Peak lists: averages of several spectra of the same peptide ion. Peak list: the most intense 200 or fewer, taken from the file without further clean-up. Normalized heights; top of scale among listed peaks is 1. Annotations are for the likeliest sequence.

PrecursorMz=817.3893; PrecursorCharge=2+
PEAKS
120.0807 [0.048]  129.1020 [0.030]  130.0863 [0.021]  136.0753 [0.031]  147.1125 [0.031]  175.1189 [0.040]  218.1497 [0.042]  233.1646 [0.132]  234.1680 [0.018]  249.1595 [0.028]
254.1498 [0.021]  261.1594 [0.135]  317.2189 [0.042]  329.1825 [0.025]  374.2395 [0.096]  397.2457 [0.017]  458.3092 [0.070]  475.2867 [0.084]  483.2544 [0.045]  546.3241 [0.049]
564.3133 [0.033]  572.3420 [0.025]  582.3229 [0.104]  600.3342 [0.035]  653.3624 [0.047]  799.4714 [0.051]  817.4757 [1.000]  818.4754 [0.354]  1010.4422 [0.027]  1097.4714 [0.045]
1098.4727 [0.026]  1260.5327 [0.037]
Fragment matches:
mz,ion
147.1125,y1
218.1497,y2
1010.4422,y9
1097.4714,y10
1260.5327,y11
261.1594,b2
374.2395,b3
129.1020,y1-H2O
130.0863,y1-NH3
233.1646,a2
120.0807,immonium F
136.0753,immonium Y
234.1680,a2 isotope
1098.4727,y10 isotope
ID: FIIYSSC[Carbamidomethyl]NAQTMAK (confidence 90%)
Modifications: carbamidomethylation on C7; Calculated monoisotopic mass: 1632.7640 Da; Matched intensity: 26%; Protein match: 23S rRNA (uracil(747)-C(5))-methyltransferase RlmC (rlmC, P75817); Location: 328-341; Taxon: Escherichia coli

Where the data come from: Organism: Escherichia coli. Precursor fragmentation: HCD.